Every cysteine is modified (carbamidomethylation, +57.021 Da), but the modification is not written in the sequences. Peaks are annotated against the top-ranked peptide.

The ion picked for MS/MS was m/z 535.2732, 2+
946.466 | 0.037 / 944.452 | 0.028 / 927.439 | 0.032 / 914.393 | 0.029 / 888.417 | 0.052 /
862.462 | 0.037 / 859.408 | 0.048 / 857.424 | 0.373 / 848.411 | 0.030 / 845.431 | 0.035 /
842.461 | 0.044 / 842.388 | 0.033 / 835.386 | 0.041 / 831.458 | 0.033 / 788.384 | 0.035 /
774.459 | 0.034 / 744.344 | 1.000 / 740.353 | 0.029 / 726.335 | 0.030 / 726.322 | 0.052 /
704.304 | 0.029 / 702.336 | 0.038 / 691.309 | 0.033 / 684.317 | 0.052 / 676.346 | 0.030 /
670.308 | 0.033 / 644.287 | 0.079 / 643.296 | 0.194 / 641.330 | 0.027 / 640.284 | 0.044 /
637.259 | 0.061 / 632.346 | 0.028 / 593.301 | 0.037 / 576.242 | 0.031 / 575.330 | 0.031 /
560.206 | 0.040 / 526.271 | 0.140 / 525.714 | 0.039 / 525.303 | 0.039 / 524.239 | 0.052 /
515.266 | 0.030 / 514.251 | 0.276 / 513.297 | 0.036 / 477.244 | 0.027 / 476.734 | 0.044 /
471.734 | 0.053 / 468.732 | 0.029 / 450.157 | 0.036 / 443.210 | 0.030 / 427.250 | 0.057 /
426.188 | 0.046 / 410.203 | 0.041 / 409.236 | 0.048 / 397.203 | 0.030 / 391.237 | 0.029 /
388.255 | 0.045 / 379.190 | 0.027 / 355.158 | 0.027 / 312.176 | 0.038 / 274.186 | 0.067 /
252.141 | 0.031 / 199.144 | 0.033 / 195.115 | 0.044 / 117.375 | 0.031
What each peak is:
| m/z | ion |
|---|---|
| 195.12 | b2-18 |
| 312.18 | y2 |
| 409.24 | b4-18 |
| 426.19 | y3-17 |
| 427.25 | b4 |
| 443.21 | y3 |
| 514.25 | y4 |
| 526.27 | p-18^2+ |
| 643.30 | y5 |
| 726.34 | y6-18 |
| 740.35 | b7-18 |
| 744.34 | y6 |
| 857.42 | y7 |
| 927.44 | y8-17 |
| 944.45 | y8 |
Possible sequences:
1. [+26.0157]-VSITEAMHR: 90%
Mods: an acetaldehyde adduct on the N-terminus
Precursor error: -6.3 ppm
Share of listed intensity explained: 56%
Bond coverage: 7 of 8
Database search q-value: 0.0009
Protein: Plectin (PLEC, Q15149)
Residues whose order the peaks leave open: H8-R9

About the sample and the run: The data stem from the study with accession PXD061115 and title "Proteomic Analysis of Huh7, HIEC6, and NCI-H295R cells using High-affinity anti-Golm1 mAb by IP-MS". Taxon: Homo sapiens. Recorded for this sample: strain: HIEC-6; treatment: control IgG pull-down; extract: immunoprecipitation. Proteins were subjected to digestion with trypsin. Recorded on Bruker Daltonics timsTOF series.